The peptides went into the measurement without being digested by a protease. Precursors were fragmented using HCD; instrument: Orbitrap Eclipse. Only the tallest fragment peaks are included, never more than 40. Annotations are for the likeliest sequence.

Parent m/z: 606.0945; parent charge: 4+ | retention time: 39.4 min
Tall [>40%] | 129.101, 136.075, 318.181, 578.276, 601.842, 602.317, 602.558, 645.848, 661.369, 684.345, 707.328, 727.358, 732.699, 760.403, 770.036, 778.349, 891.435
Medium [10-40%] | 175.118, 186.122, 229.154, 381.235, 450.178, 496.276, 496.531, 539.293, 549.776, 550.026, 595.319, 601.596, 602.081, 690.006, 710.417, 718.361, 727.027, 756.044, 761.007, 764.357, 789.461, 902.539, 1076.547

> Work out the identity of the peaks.
y1 (175.118) | y3 (450.178) | y4 (578.276) | y6 (778.349) | y7 (891.435) | y9 (1076.547) | y10 2+ (595.319) | y11 2+ (645.848) | y13 2+ (760.403) | y18 3+ (710.417) | b6 (789.461) | b7 (902.539) | precursor-H2O 4+ (601.596) | precursor-NH3 4+ (601.842) | Y immonium (136.075)

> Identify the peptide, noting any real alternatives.
  YEKRVLITKTLGKIAEKC(cam)DR | 0.99